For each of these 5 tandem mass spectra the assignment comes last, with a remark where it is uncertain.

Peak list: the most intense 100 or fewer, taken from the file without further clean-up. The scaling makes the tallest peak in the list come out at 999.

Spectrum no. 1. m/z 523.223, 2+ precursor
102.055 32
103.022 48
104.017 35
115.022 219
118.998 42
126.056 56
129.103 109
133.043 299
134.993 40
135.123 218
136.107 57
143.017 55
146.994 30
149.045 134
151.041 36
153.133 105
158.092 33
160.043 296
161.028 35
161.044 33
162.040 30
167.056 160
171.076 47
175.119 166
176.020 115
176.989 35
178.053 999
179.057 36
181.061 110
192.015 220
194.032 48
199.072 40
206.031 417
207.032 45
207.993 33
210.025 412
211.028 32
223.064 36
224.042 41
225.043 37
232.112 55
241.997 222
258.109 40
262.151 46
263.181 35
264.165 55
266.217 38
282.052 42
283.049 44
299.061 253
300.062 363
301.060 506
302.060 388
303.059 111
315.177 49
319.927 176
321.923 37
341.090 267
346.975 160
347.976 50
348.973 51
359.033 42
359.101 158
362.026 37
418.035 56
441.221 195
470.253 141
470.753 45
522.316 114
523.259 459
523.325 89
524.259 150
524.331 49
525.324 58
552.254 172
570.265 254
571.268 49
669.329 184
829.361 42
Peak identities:
153.133 y1 +K(+6.02)
441.221 y3 +C(+57.02)Q
570.265 y4 +E
669.329 y5 +V
829.361 y6 +C(+57.02)
135.123 y1-H2O
136.107 y1-NH3
263.181 y2-H2O
264.165 y2-NH3
552.254 y4-H2O
199.072 b2-H2O
359.101 b3-H2O
102.055 a1
133.043 imm C(cam)
571.268 y4 isotope
Interpretation: ESC(+57.02)VEC(+57.02)QK(+6.02), probability 90%
Share of listed intensity explained: 18%
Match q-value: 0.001
From protein: LIM domain and actin-binding protein 1 (Lima1, Q9ERG0)
Location: 386-393
Measured neutral mass: 1044.431 Da

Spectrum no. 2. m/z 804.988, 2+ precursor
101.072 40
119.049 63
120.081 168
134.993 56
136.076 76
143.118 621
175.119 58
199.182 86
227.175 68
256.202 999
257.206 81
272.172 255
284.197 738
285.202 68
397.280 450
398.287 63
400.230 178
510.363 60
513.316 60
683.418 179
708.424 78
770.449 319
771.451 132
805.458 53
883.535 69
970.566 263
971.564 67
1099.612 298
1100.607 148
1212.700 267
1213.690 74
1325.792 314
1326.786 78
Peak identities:
175.119 y1 +R
272.172 y2 +P
400.230 y3 +Q
513.316 y4 +L
683.418 y6 +GL
770.449 y7 +S
883.535 y8 +I
970.566 y9 +S
1099.612 y10 +E
1212.700 y11 +L
1325.792 y12 +L
284.197 b2 +(+57.02)-LL
397.280 b3 +L
510.363 b4 +L
708.424 b6-H2O
143.118 a1
256.202 a2
199.182 int. LL-CO
227.175 int. LL
101.072 imm Q
257.206 a2 isotope
285.202 b2 isotope
398.287 b3 isotope
771.451 y7 isotope
971.564 y9 isotope
1100.607 y10 isotope
1326.786 y12 isotope
Interpretation: (+57.02)-LLLLESISGLLQPR, probability 70%
Measured neutral mass: 1607.961 Da

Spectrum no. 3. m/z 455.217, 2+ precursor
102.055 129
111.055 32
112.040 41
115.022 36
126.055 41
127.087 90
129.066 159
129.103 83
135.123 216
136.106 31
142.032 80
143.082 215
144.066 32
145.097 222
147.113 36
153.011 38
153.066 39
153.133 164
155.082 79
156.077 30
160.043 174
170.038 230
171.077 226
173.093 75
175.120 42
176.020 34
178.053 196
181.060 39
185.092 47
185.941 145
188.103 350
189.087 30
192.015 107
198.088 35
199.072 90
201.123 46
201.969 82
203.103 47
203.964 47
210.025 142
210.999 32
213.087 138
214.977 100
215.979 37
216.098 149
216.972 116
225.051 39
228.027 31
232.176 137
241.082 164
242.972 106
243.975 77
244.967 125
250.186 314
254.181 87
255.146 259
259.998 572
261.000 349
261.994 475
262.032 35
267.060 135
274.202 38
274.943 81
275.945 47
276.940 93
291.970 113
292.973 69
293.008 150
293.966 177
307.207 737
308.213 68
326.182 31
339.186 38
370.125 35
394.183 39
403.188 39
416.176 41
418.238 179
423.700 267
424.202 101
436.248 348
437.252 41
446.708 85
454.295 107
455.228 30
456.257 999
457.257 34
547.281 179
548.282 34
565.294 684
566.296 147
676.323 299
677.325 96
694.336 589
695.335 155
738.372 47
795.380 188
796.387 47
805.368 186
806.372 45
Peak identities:
153.133 y1 +K(+6.02)
250.186 y2 +P
307.207 y3 +G
436.248 y4 +E
565.294 y5 +E
694.336 y6 +E
795.380 y7 +T
216.098 b2 +NT
135.123 y1-H2O
136.106 y1-NH3
232.176 y2-H2O
418.238 y4-H2O
547.281 y5-H2O
676.323 y6-H2O
198.088 b2-H2O
199.072 b2-NH3
188.103 a2
446.708 precursor-NH3++
102.055 imm E
308.213 y3 isotope
437.252 y4 isotope
548.282 y5-H2O isotope
566.296 y5 isotope
677.325 y6-H2O isotope
695.335 y6 isotope
796.387 y7 isotope
Interpretation: NTEEEGPK(+6.02), probability 99%
Share of listed intensity explained: 39%
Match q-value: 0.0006
From protein: Bcl-2-associated transcription factor 1 (Bclaf1, Q8K019)
Location: 428-435
Measured neutral mass: 908.419 Da

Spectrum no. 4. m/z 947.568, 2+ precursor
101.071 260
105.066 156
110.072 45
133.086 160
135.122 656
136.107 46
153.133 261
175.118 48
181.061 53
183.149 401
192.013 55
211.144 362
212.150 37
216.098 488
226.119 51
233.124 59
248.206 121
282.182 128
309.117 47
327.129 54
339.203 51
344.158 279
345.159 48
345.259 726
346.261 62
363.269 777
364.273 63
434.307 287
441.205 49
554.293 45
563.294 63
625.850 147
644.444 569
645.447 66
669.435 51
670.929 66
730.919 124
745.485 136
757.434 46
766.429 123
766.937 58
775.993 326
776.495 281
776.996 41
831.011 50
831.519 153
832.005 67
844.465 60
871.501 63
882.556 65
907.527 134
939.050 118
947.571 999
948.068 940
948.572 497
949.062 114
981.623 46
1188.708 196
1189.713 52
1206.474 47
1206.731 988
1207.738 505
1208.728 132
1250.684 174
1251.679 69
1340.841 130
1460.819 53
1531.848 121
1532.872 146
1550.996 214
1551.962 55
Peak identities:
153.133 y1 +K(+6.02)
363.269 y3 +PI
434.307 y4 +A
644.444 y6 +PI
745.485 y7 +T
882.556 y8 +H
981.623 y9 +V
1206.731 y11 +PQ
1340.841 y12 +K(+6.02)
670.929 y12++
1550.996 y14 +PL
775.993 y14++
216.098 b2 +SQ
344.158 b3 +Q
441.205 b4 +P
554.293 b5 +L
1250.684 b11
625.850 b11++
1460.819 b13 +PI
730.919 b13++
1531.848 b14 +A
766.429 b14++
871.501 b16++ +PI
135.122 y1-H2O
136.107 y1-NH3
248.206 y2-H2O
345.259 y3-H2O
1188.708 y11-H2O
831.011 y15-H2O++
831.519 y15-NH3++
327.129 b3-NH3
757.434 b14-H2O++
939.050 precursor-NH3++
947.571 precursor++
183.149 int. PL-CO
211.144 int. PL
226.119 int. QP
282.182 int. PIA
339.203 int. QPL
563.294 int. PQVHT
669.435 int. PLK(+6.02)PQV
101.071 imm Q
110.072 imm H
345.159 b3 isotope
346.261 y3-H2O isotope
364.273 y3 isotope
645.447 y6 isotope
766.937 b14++ isotope
776.495 y14++ isotope
776.996 y14++ 2nd isotope
948.068 precursor++ isotope
948.572 precursor++ 2nd isotope
1189.713 y11-H2O isotope
1207.738 y11 isotope
1251.679 b11 isotope
Interpretation: SQQPLK(+6.02)PQVHTPIAPIK(+6.02), probability 99%
Share of listed intensity explained: 90%
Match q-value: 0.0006
From protein: SCY1-like protein 2 (Scyl2, Q8CFE4)
Location: 698-714
Measured neutral mass: 1893.121 Da

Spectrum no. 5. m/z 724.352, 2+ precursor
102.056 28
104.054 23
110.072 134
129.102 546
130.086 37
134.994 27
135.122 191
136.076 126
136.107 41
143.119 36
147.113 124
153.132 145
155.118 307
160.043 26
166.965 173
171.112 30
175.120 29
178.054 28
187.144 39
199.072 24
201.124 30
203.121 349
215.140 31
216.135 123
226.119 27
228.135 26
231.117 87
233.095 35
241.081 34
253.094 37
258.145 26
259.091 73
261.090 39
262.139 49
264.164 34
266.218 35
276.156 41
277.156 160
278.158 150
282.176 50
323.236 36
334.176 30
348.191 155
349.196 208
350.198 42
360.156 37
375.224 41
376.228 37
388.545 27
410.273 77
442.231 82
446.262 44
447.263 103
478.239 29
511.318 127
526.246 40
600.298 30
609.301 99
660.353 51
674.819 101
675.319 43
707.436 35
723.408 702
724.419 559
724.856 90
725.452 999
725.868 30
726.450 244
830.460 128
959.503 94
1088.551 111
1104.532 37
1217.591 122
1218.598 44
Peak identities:
153.132 y1 +K(+6.02)
282.176 y2 +E
526.246 y4 +DE
660.353 y5 +K(+6.02)
830.460 y7 +GL
959.503 y8 +E
1088.551 y9 +E
1217.591 y10 +E
609.301 y10++
674.819 y11++ +M
231.117 b2 +VM
360.156 b3 +E
135.122 y1-H2O
136.107 y1-NH3
264.164 y2-H2O
600.298 y10-H2O++
203.121 a2
102.056 imm E
104.054 imm M
675.319 y11++ isotope
1218.598 y10 isotope
Interpretation: VMEEEGLK(+6.02)DEEK(+6.02), probability 99%
Share of listed intensity explained: 23%
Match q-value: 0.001
From protein: Serine/threonine-protein kinase 38 (Stk38, Q91VJ4)
Location: 51-62
Measured neutral mass: 1446.689 Da

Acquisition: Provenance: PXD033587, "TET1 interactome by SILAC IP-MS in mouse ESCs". The analysed material came from Mus musculus. The study asks whether TET1 has catalytic activity-independent functions at bivalent genes in mouse embryonic stem cells by mapping its protein interactome. FLAG-tagged TET1 immunoprecipitates were compared with empty-vector immunoprecipitates by SILAC, in two label-swapped biological replicates. Conditions of this sample: material: embryonic stem cells; silac mix: Tet1 FLAG IP (light) vs empty vector IP (heavy). The digest was prepared with trypsin. Spectra were recorded on LTQ Orbitrap Velos using HCD fragmentation.